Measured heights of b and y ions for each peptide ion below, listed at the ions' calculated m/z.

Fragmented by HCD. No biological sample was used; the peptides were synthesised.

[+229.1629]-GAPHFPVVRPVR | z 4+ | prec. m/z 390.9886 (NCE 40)
#1 120.081|26 imm(F)
#2 175.119|17 y1
#3 274.187|1 y2
#4 287.192|17 b1
#5 296.674|6 b4++
#6 313.708|2 y5++
#7 358.229|100 b2
#8 363.243|4 y6++
#9 370.208|1 b5++
#10 371.240|12 y3
#11 411.769|23 y7++
#12 455.282|17 b3
#13 485.303|6 y8++
#14 592.340|6 b4
#15 626.410|1 y5
#16 725.478|1 y6
#17 822.531|2 y7

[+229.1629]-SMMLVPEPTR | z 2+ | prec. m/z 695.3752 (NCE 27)
#1 175.119|28 y1
#2 317.202|17 b1
#3 373.219|100 y3
#4 448.243|18 b2
#5 579.283|26 b3
#6 599.315|36 y5
#7 692.367|44 b4
#8 698.383|20 y6
#9 791.436|90 b5
#10 811.467|15 y7
#11 942.508|13 y8
#12 1017.531|63 b7
#13 1073.548|8 y9
#14 1215.631|6 b9

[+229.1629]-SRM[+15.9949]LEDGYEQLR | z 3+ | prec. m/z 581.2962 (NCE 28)
#1 175.119|35 y1
#2 237.155|9 b2++
#3 288.203|4 y2
#4 310.673|5 b3++
#5 354.687|2 y5++
#6 416.262|16 y3
#7 431.736|11 b5++
#8 489.250|100 b6++
#9 517.761|6 b7++
#10 545.304|18 y4
#11 599.292|15 b8++
#12 663.813|21 b9++
#13 708.367|5 y5
#14 727.843|21 b10++
#15 765.389|58 y6
#16 784.385|10 b11++
#17 880.416|13 y7
#18 1009.458|4 y8

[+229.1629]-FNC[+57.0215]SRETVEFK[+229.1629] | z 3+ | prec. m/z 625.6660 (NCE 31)
#1 376.276|59 y1
#2 377.239|13 b1
#3 447.726|43 b5++
#4 491.282|14 b2
#5 512.248|22 b6++
#6 523.344|100 y2
#7 562.771|19 b7++
#8 569.327|6 y7++
#9 612.306|16 b8++
#10 651.312|19 b3
#11 652.387|96 y3
#12 676.827|74 b9++
#13 692.858|14 y9++
#14 738.344|15 b4
#15 749.880|42 y10++
#16 750.361|43 b10++
#17 751.455|35 y4
#18 981.545|30 y6
#19 1352.647|5 b9

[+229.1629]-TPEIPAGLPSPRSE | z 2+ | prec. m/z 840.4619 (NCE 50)
#1 148.060|2 y1
#2 235.092|6 y2
#3 331.218|100 b1
#4 391.194|5 y3
#5 428.271|2 b2
#6 488.246|28 y4
#7 557.313|83 b3
#8 575.278|4 y5
#9 670.397|25 b4
#10 672.331|19 y6
#11 767.450|3 b5
#12 785.415|3 y7
#13 838.487|3 b6
#14 842.437|4 y8
#15 895.509|7 b7
#16 913.474|3 y9
#17 1010.527|13 y10
#18 1123.611|4 y11
#19 1349.706|3 y13

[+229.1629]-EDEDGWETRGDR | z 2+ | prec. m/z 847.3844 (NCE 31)
#1 175.119|99 y1
#2 290.146|6 y2
#3 347.167|6 y3
#4 359.213|10 b1
#5 474.240|35 b2
#6 488.733|8 y8++
#7 603.282|5 b3
#8 604.316|7 y5
#9 610.768|9 y10++
#10 668.282|6 y11++
#11 718.309|81 b4
#12 760.329|100 b11++
#13 976.460|40 y8
#14 1090.453|16 b7
#15 1091.486|9 y9
#16 1220.529|9 y10
#17 1519.650|37 b11

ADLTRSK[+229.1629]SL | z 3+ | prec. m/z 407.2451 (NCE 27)
#1 132.102|2 y1
#2 187.071|9 b2
#3 219.134|2 y2
#4 410.266|7 y5++
#5 460.790|43 y6++
#6 501.301|4 b7++
#7 517.332|100 y7++
#8 544.817|3 b8++
#9 574.845|73 y8++
#10 663.424|2 y4

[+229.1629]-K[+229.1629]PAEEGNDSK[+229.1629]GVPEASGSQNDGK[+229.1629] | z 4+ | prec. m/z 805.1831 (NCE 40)
#1 294.218|17 b1++
#2 376.276|17 y1
#3 378.263|3 b3++
#4 433.297|100 y2
#5 442.784|13 b4++
#6 507.305|11 b5++
#7 535.816|3 b6++
#8 548.324|35 y3
#9 582.000|7 b10+++
#10 587.428|41 b1
#11 601.007|27 b11+++
#12 634.030|32 b12+++
#13 650.351|21 b8++
#14 662.367|36 y4
#15 709.395|9 b14+++
#16 733.074|4 b15+++
#17 790.426|9 y5
#18 872.496|16 b10++
#19 877.458|7 y6
#20 884.561|5 b4
#21 901.007|23 b11++
#22 916.499|3 y14++
#23 934.479|10 y7
#24 950.541|25 b12++
#25 960.015|3 y15++
#26 1013.603|6 b5
#27 1021.511|15 y8
#28 1063.589|6 b14++
#29 1092.548|10 y9
#30 1299.694|8 b8
#31 1318.644|10 y11